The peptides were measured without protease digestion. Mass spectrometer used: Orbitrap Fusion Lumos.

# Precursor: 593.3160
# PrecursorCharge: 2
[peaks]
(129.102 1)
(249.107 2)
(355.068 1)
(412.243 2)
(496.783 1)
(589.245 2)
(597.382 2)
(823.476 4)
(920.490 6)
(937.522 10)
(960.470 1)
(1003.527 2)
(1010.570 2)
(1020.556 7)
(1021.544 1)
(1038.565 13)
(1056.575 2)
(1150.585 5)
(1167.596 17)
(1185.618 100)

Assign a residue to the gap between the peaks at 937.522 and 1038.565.
Between the peaks lies a gap of 101.043, matching threonine (T), for which the residue mass is 101.048.

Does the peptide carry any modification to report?
Nope.

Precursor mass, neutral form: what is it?
1184.617 Da, the result of (m/z minus 1.00728) times 2.

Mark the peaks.
1185.618 (prec); 1038.565 (b9); 937.522 (b8); 1020.556 (b9-H2O); 920.490 (b8-NH3); 823.476 (b7); 1010.570 (a9); 589.245 (y5); 597.382 (b5); 249.107 (y2); 412.243 (b7(2+)); 1021.544 (b9-NH3); 960.470 (y8)

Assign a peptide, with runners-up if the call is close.
PKRKSPENTE, high, 99%